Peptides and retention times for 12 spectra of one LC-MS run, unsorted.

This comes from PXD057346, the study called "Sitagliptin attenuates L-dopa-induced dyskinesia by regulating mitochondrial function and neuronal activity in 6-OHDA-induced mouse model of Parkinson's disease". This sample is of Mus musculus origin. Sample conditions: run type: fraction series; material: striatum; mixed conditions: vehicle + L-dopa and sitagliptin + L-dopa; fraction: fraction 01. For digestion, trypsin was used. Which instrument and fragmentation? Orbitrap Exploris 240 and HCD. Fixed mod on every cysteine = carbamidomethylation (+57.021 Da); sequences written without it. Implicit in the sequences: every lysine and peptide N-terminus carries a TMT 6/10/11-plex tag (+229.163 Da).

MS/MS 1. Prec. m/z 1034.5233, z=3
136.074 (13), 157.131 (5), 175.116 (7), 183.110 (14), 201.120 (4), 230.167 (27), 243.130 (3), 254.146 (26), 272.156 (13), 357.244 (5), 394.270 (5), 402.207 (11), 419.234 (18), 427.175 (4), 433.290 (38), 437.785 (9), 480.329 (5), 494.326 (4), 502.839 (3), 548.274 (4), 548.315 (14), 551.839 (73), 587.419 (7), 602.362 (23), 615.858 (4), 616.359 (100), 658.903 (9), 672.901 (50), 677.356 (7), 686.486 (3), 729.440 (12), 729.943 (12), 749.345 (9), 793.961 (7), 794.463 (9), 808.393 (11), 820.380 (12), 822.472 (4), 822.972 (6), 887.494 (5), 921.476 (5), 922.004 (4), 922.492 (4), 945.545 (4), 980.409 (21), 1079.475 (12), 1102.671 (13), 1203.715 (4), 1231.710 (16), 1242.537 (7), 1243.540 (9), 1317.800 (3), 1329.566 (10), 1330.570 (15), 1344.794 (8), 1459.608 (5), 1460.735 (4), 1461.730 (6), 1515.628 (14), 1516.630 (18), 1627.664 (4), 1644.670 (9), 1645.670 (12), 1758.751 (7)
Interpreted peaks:
  175.116 y1 +R
  419.234 y3 +PF
  548.274 y4 +E
  749.345 y6 +SN
  820.380 y7 +A
  980.409 y8 +C
  1079.475 y9 +V
  1242.537 y10 +Y
  1329.566 y11 +S
  1515.628 y13 +GE
  1644.670 y14 +E
  587.419 b1 +K
  686.486 b2 +V
  394.270 b3^2 +T
  437.785 b4^2 +S
  494.326 b5^2 +L
  1102.671 b6 +D
  551.839 b6^2
  1231.710 b7 +E
  616.359 b7^2
  1344.794 b8 +L
  672.901 b8^2
  729.440 b9^2 +L
  793.961 b10^2 +E
  822.472 b11^2 +G
  402.207 y3-NH3
  1203.715 a7
  183.110 int. VT-H2O
  201.120 int. VT
  243.130 int. EL
  136.074 imm(Y)
  230.167 tag ion
  729.943 b9^2+i
  794.463 b10^2+i
  822.972 b11^2+i
  1243.540 y10+i
  1330.570 y11+i
  1516.630 y13+i
  1645.670 y14+i
Plausible peptides: {"KVTSLDELLEGESYVCASNEPFR": "99%"}
Retention time: 94.8 min

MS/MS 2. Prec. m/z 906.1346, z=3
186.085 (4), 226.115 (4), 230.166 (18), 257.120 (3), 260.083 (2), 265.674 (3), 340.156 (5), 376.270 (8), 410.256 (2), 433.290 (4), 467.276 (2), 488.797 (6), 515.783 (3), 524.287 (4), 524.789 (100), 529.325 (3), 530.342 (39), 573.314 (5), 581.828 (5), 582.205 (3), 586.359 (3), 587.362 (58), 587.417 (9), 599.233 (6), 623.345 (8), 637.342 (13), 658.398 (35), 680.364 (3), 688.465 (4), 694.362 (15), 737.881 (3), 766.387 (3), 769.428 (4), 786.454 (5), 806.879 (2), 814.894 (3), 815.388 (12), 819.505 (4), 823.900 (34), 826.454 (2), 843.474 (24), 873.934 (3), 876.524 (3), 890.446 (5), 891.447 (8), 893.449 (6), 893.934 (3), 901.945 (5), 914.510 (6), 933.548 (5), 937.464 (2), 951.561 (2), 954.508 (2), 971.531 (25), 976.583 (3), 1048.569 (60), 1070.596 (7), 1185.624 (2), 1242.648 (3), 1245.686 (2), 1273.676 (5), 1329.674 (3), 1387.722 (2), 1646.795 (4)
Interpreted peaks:
  376.270 y1 +K
  433.290 y2 +G
  530.342 y3 +P
  265.674 y3^2
  587.362 y4 +G
  658.398 y5 +A
  786.454 y6 +Q
  843.474 y7 +G
  914.510 y8 +A
  971.531 y9 +G
  1070.596 y10 +V
  1185.624 y11 +D
  1242.648 y12 +G
  1329.674 y13 +S
  587.417 b1 +K
  688.465 b2 +T
  819.505 b3 +M
  410.256 b3^2
  876.524 b4 +G
  933.548 b5 +G
  467.276 b5^2
  1048.569 b6 +D
  524.789 b6^2
  573.314 b7^2 +P
  1273.676 b8 +Q
  637.342 b8^2
  1387.722 b9 +N
  694.362 b9^2
  737.881 b10^2 +S
  766.387 b11^2 +G
  1646.795 b12 +D
  823.900 b12^2
  901.945 b14^2 +VG
  937.464 b15^2 +A
  769.428 y6-NH3
  826.454 y7-NH3
  954.508 y9-NH3
  515.783 b6-H2O^2
  814.894 b12-H2O^2
  815.388 b12-NH3^2
  1245.686 a8
  186.085 int. GQ
  226.115 int. PQ
  257.120 int. AGQ
  260.083 int. SGD
  340.156 int. PQN
  599.233 int. PQNSGD
  230.166 tag ion
Plausible peptides: {"KTMGGDPQNSGDVGAGQAGPGK": "99%"}
Retention time: 37.0 min

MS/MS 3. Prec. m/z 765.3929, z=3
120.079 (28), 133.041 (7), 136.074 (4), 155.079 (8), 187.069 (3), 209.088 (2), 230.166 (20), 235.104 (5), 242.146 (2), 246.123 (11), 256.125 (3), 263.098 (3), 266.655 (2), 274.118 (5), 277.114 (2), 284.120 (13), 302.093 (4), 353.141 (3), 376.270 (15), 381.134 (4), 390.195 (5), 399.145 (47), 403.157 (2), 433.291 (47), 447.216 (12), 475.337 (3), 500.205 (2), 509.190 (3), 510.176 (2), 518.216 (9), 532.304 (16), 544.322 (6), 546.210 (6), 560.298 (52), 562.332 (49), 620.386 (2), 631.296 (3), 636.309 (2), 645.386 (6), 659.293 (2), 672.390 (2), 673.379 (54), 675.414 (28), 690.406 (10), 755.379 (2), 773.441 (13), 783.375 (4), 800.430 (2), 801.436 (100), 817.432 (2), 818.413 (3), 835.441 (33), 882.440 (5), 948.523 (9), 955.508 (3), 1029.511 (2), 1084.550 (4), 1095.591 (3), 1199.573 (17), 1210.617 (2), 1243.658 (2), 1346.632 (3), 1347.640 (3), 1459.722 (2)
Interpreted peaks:
  376.270 y1 +K
  433.291 y2 +G
  562.332 y3 +E
  675.414 y4 +L
  835.441 y5 +C
  948.523 y6 +L
  1095.591 y7 +F
  1210.617 y8 +D
  390.195 b1 +C
  447.216 b2 +G
  560.298 b3 +I
  673.379 b4 +I
  801.436 b5 +Q
  955.508 b7 +PG
  1084.550 b8 +E
  1199.573 b9 +D
  1346.632 b10 +F
  1459.722 b11 +L
  544.322 y3-H2O
  817.432 y5-H2O
  818.413 y5-NH3
  532.304 a3
  645.386 a4
  773.441 a5
  155.079 int. PG
  187.069 int. GE
  235.104 int. DF-CO
  242.146 int. IQ
  246.123 int. LC-CO
  263.098 int. DF
  274.118 int. LC
  284.120 int. PGE
  302.093 int. GED
  399.145 int. PGED
  403.157 int. CLE
  546.210 int. PGEDF
  659.293 int. PGEDFL
  120.079 imm(F)
  133.041 imm(C(cam))
  230.166 tag ion
  1347.640 b10+i
Plausible peptides: {"CGIIQPGEDFLCLEGK": "99%"}
Retention time: 96.3 min

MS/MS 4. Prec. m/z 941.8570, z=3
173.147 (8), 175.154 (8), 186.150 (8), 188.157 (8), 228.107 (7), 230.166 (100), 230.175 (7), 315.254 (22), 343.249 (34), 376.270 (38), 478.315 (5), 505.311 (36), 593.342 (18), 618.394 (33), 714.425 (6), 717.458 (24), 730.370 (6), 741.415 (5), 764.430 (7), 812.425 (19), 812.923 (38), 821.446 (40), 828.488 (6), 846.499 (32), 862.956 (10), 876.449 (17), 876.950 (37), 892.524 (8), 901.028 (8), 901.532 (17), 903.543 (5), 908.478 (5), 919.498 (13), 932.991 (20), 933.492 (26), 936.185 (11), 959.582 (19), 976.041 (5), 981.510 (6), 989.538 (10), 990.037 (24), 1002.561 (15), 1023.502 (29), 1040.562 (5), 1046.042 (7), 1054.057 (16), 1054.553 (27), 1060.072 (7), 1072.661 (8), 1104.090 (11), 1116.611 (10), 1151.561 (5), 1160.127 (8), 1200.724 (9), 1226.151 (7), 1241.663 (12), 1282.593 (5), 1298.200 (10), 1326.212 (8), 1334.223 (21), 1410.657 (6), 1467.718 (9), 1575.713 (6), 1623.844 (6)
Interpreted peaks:
  376.270 y1 +K
  505.311 y2 +E
  618.394 y3 +I
  717.458 y4 +V
  846.499 y5 +E
  959.582 y6 +I
  1072.661 y7 +L
  1200.724 y8 +Q
  901.028 y11^2 +QKD
  343.249 b1 +L
  593.342 b3 +YS
  821.446 b5 +LD
  908.478 b6 +S
  1023.502 b7 +D
  1151.561 b8 +Q
  1623.844 b10 +KD
  812.425 b10^2
  876.449 b11^2 +Q
  932.991 b12^2 +L
  989.538 b13^2 +I
  1054.057 b14^2 +E
  1160.127 b16^2 +VI
  828.488 y5-H2O
  892.524 y11-NH3^2
  315.254 a1
  478.315 a2
  936.185 p-NH3^3
  714.425 int. KDQL
  230.166 tag ion
  901.532 y11^2+i
  933.492 b12^2+i
  1054.553 b14^2+i
Plausible peptides: {"LYSLDSDQKDQLIEVIEK": "99%"}
Retention time: 98.4 min

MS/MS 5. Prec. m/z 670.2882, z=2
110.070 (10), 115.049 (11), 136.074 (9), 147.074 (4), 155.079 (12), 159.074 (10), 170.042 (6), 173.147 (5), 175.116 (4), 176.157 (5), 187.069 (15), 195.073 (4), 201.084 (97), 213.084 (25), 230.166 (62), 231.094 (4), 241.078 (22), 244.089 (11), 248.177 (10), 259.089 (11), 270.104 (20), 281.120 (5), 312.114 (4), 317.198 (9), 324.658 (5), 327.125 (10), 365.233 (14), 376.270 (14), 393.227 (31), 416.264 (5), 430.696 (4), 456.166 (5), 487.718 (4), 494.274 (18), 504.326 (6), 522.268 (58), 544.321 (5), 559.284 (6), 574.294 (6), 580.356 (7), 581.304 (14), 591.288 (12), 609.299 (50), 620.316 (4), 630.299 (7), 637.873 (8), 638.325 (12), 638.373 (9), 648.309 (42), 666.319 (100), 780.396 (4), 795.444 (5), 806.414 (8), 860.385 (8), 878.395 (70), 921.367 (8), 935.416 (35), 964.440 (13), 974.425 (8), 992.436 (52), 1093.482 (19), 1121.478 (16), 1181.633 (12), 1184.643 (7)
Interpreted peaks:
  393.227 b1 +Y
  522.268 b2 +E
  609.299 b3 +S
  666.319 b4 +G
  878.395 b6 +PD
  935.416 b7 +G
  992.436 b8 +G
  1121.478 b9 +E
  201.084 y2-H2O
  591.288 b3-H2O
  648.309 b4-H2O
  860.385 b6-H2O
  974.425 b8-H2O
  365.233 a1
  494.274 a2
  581.304 a3
  638.325 a4
  964.440 a8
  1093.482 a9
  115.049 int. GG
  155.079 int. GP
  159.074 int. GE-CO
  187.069 int. GE
  213.084 int. PD
  231.094 int. EE-CO
  241.078 int. EE-H2O
  244.089 int. GGE
  259.089 int. EE
  270.104 int. GPD
  327.125 int. GPDG
  456.166 int. PDGGE
  136.074 imm(Y)
  230.166 tag ion
Plausible peptides: {"YESGPDGGEEA": "99%"}
Retention time: 35.0 min

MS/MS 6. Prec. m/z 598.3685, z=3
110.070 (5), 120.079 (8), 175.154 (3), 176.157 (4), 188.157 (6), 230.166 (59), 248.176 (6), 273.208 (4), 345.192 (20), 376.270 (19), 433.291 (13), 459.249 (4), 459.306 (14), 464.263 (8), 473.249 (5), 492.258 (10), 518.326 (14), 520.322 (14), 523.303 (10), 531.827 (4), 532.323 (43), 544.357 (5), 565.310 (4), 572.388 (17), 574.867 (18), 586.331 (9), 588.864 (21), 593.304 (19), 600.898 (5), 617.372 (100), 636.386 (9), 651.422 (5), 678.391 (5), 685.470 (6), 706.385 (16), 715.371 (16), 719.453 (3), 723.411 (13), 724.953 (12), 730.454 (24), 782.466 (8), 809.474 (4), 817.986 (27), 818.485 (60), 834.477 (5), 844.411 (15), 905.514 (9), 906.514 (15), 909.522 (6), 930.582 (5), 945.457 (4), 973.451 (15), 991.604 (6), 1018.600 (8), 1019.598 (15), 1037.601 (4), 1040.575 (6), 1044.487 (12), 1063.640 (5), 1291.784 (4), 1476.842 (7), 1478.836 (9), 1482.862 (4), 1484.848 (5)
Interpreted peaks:
  376.270 y1 +K
  433.291 y2 +G
  520.322 y3 +S
  617.372 y4 +P
  730.454 y5 +L
  544.357 y6^2 +K
  600.898 y7^2 +L
  651.422 y8^2 +T
  724.953 y9^2 +F
  345.192 b1 +D
  492.258 b2 +F
  593.304 b3 +T
  706.385 b4 +L
  1063.640 b5 +K
  532.323 b5^2
  588.864 b6^2 +L
  464.263 a2
  565.310 a3
  678.391 a4
  572.388 int. TLK
  685.470 int. TLKL
  719.453 int. FTLK
  120.079 imm(F)
  230.166 tag ion
Plausible peptides: {"DFTLKLPSGK": "99%"}
Retention time: 67.4 min

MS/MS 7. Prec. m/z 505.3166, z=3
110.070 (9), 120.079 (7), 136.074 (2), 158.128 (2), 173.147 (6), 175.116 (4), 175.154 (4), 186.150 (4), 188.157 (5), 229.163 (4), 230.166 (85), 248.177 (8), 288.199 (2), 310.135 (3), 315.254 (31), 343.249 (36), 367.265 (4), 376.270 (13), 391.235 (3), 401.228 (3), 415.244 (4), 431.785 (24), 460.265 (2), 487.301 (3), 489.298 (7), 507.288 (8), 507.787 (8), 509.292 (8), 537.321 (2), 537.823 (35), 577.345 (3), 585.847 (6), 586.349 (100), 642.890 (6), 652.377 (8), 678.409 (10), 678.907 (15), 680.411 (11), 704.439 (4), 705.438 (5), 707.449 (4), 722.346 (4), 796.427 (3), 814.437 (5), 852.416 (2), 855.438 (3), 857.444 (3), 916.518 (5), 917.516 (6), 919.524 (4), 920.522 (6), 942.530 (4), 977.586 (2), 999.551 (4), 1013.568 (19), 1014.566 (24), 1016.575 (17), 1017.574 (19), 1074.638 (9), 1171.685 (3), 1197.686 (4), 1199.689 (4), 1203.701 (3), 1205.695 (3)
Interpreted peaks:
  376.270 y1 +K
  367.265 y2^2 +K
  431.785 y3^2 +E
  977.586 y4 +D
  489.298 y4^2
  1074.638 y5 +P
  537.823 y5^2
  1171.685 y6 +P
  586.349 y6^2
  391.235 y6^3
  343.249 b1 +L
  652.377 b4 +PPD
  577.345 y6-H2O^2
  315.254 a1
  310.135 int. PPD
  487.301 int. EK
  796.427 int. PPDEK
  230.166 tag ion
Plausible peptides: {"LPPDEKK": "99%"}
Retention time: 35.3 min

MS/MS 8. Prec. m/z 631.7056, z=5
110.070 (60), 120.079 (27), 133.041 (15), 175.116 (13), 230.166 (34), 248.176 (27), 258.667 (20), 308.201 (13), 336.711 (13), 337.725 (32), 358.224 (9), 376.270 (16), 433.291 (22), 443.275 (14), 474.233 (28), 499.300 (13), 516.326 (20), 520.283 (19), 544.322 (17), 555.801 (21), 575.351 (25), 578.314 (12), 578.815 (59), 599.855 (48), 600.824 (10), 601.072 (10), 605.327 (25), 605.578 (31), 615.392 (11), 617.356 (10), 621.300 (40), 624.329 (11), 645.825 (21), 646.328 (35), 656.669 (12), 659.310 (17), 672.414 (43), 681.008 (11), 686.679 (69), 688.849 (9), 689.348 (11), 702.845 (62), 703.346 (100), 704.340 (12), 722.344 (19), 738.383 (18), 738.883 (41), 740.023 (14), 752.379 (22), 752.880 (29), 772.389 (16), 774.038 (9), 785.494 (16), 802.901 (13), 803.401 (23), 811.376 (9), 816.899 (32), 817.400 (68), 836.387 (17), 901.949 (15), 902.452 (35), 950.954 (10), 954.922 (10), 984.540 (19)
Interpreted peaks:
  175.116 y1 +R
  337.725 y4^2 +AAK
  520.283 y7^2 +YSD
  555.801 y8^2 +A
  624.329 y9^2 +H
  688.849 y10^2 +E
  686.679 y16^3
  740.023 y17^3 +C
  474.233 b2 +DE
  621.300 b3 +F
  722.344 b4 +T
  836.387 b5 +N
  704.340 b4-H2O
  110.070 imm(H)
  120.079 imm(F)
  133.041 imm(C(cam))
  230.166 tag ion
  689.348 y10^2+i
Plausible peptides: {"DEFTNTCPADREIEHAYSDAAKR": "99%"}
Retention time: 47.3 min

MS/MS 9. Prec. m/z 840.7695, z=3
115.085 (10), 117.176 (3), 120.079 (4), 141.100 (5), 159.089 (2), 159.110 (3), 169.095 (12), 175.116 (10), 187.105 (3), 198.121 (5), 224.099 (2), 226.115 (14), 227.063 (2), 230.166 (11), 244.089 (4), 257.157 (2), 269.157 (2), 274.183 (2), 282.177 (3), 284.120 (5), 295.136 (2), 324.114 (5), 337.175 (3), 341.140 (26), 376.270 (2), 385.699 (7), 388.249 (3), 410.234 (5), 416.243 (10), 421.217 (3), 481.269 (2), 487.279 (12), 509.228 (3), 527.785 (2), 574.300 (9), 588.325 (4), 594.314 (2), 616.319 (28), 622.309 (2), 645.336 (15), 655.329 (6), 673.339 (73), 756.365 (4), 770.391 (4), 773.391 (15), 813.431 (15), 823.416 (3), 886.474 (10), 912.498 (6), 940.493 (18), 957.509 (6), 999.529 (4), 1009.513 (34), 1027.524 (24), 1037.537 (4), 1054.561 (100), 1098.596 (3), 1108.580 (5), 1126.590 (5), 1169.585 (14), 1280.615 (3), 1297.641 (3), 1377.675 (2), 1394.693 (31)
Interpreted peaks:
  175.116 y1 +R
  274.183 y2 +V
  574.300 y5 +GGW
  645.336 y6 +A
  773.391 y7 +Q
  886.474 y8 +L
  957.509 y9 +A
  1054.561 y10 +P
  527.785 y10^2
  1169.585 y11 +D
  1297.641 y12 +Q
  1394.693 y13 +P
  416.243 b1 +W
  487.279 b2 +A
  616.319 b3 +E
  673.339 b4 +G
  770.391 b5 +P
  940.493 b7 +AV
  1027.524 b8 +S
  1126.590 b9 +V
  257.157 y2-NH3
  756.365 y7-NH3
  1037.537 y10-NH3
  1280.615 y12-NH3
  1377.675 y13-NH3
  655.329 b4-H2O
  823.416 b6-H2O
  1009.513 b8-H2O
  1108.580 b9-H2O
  388.249 a1
  588.325 a3
  912.498 a7
  999.529 a8
  1098.596 a9
  141.100 int. PA-CO
  159.110 int. VS-CO
  169.095 int. PA
  187.105 int. VS
  198.121 int. PQ-CO
  226.115 int. PQ
  244.089 int. QD
  282.177 int. PAL
  284.120 int. EGP
  341.140 int. PQD
  410.234 int. PALQ
  481.269 int. PALQA
  509.228 int. PQDPA
  622.309 int. PQDPAL
  159.089 imm(W)
  230.166 tag ion
Plausible peptides: {"WAEGPAVSVPQDPALQAGGWVR": "99%"}
Retention time: 95.4 min

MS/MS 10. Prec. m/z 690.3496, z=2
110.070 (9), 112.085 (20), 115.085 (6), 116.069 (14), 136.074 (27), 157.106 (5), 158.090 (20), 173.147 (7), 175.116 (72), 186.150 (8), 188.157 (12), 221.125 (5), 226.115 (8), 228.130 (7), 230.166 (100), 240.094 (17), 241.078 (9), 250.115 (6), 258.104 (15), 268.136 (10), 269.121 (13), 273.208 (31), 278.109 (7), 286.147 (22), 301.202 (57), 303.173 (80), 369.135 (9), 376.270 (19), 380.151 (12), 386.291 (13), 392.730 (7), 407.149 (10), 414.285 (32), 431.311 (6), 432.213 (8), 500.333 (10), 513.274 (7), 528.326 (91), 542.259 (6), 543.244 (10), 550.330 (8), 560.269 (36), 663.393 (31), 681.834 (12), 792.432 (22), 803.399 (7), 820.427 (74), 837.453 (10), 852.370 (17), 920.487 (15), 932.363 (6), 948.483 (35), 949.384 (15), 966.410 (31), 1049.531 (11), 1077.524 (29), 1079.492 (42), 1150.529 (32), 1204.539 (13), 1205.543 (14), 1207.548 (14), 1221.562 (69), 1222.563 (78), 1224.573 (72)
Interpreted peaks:
  175.116 y1 +R
  303.173 y2 +Q
  432.213 y3 +E
  560.269 y4 +Q
  852.370 y6 +YE
  966.410 y7 +N
  1079.492 y8 +L
  301.202 b1 +A
  414.285 b2 +L
  528.326 b3 +N
  820.427 b5 +YE
  948.483 b6 +Q
  1077.524 b7 +E
  157.106 y1-H2O
  158.090 y1-NH3
  286.147 y2-NH3
  542.259 y4-H2O
  543.244 y4-NH3
  949.384 y7-NH3
  803.399 b5-NH3
  273.208 a1
  386.291 a2
  500.333 a3
  792.432 a5
  920.487 a6
  1049.531 a7
  681.834 p-NH3^2
  228.130 int. LN
  240.094 int. EQ-H2O
  250.115 int. NY-CO
  258.104 int. EQ
  278.109 int. NY
  407.149 int. NYE
  112.085 imm(R-NH3)
  136.074 imm(Y)
  230.166 tag ion
Plausible peptides: {"ALNYEQEQR": "99%"}
Retention time: 29.6 min

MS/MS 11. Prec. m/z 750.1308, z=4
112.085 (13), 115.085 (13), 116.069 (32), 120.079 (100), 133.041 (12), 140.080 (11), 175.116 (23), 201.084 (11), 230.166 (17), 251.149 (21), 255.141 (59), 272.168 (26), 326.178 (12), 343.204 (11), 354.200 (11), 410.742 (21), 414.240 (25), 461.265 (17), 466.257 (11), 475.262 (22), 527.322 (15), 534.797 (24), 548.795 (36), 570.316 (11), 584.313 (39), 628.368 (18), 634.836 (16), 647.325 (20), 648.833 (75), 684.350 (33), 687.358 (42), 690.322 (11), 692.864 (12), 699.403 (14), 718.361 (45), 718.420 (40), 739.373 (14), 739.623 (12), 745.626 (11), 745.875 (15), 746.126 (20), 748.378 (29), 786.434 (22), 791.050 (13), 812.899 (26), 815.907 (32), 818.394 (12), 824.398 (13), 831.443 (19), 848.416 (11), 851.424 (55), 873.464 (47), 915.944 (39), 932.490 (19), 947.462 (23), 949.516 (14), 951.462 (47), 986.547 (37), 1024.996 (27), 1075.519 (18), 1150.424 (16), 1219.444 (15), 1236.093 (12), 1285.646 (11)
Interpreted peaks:
  175.116 y1 +R
  272.168 y2 +P
  343.204 y3 +A
  414.240 y4 +A
  527.322 y5 +I
  628.368 y6 +T
  699.403 y7 +A
  786.434 y8 +S
  873.464 y9 +S
  986.547 y10 +L
  687.358 y13^2 +ACR
  815.907 y15^2 +QE
  851.424 y16^2 +A
  915.944 y17^2 +E
  951.462 y18^2 +A
  1024.996 y19^2 +F
  1075.519 y20^2 +T
  251.149 b2^2 +DR
  949.516 b6
  475.262 b6^2
  548.795 b7^2 +F
  584.313 b8^2 +A
  648.833 b9^2 +E
  684.350 b10^2 +A
  748.378 b11^2 +Q
  812.899 b12^2 +E
  848.416 b13^2 +A
  1236.093 b20^2
  824.398 b20^3
  255.141 y2-NH3
  326.178 y3-NH3
  1285.646 y12-NH3
  647.325 b3-NH3
  718.361 b4-NH3
  831.443 b5-NH3
  932.490 b6-NH3
  466.257 b6-H2O^2
  739.373 b11-H2O^2
  745.626 p-H2O^4
  745.875 p-NH3^4
  201.084 int. AE
  112.085 imm(R-NH3)
  120.079 imm(F)
  133.041 imm(C(cam))
  230.166 tag ion
  746.126 p-NH3^4+i
Plausible peptides: {"DRYALTFAEAQEACRLSSATIAAPR": "99%"}
Retention time: 70.3 min

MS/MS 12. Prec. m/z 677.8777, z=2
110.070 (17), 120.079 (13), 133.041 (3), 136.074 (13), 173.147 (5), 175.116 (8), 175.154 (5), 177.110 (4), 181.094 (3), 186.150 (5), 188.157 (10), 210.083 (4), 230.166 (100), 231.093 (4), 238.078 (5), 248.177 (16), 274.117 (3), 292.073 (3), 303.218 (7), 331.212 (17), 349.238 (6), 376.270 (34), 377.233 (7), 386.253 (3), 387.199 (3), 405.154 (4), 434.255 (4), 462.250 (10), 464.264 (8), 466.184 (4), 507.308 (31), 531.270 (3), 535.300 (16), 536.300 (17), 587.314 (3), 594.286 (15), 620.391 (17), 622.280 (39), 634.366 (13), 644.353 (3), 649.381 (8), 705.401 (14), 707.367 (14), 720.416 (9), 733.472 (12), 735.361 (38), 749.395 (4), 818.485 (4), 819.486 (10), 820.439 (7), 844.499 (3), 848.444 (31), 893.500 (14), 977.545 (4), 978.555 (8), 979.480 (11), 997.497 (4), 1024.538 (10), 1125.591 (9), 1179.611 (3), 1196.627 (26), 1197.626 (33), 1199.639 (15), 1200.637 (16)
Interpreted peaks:
  376.270 y1 +K
  507.308 y2 +M
  620.391 y3 +I
  733.472 y4 +L
  893.500 y5 +C
  1024.538 y6 +M
  331.212 b1 +T
  462.250 b2 +M
  622.280 b3 +C
  735.361 b4 +L
  848.444 b5 +I
  979.480 b6 +M
  303.218 a1
  434.255 a2
  594.286 a3
  707.367 a4
  387.199 int. CLI
  405.154 int. MCL
  133.041 imm(C(cam))
  230.166 tag ion
Plausible peptides: {"TMCLIMK": "99%"}
Retention time: 68.5 min